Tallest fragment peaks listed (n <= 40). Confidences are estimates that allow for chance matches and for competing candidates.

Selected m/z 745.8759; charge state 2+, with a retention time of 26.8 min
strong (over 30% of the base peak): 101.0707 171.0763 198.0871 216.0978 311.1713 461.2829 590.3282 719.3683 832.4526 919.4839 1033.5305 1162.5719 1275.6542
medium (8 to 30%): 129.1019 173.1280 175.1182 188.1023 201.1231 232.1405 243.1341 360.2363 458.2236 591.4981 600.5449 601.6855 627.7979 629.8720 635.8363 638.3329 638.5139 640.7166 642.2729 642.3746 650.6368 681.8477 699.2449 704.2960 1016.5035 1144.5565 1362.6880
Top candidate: [Carbamidomethyl]-ASLENSLEETKGR, very likely
Modified residues: carbamidomethylation on the N-terminus | Chemical formula: C60H103N19O25 | Error: -0.0 ppm | Matched intensity: 77% | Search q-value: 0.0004 | Precursor neutral mass: 1489.737 Da | Stretches of unproven order: none
Fragment matches: a1 at 101.0707, int. SL-CO at 173.1280, y1 at 175.1182, a2 at 188.1023, b2-H2O at 198.0871, int. SL at 201.1231, b2 at 216.0978, y2 at 232.1405, int. LE at 243.1341, b3-H2O at 311.1713, y3 at 360.2363, b4 at 458.2236, y4 at 461.2829, y5 at 590.3282, y11++ at 638.3329, b6-NH3 at 642.2729, y12++ at 681.8477, y6 at 719.3683, y7 at 832.4526, y8 at 919.4839, y9-NH3 at 1016.5035, y9 at 1033.5305, y10-H2O at 1144.5565, y10 at 1162.5719, y11 at 1275.6542, y12 at 1362.6880

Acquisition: Organism of origin: Mus musculus. Sample conditions: material: keratinocytes; genotype: Cre-inducible TurboID-MAP3K1 transgenic. Digestion enzyme: trypsin. The mass spectrometer used was Orbitrap Eclipse, with HCD as the fragmentation method.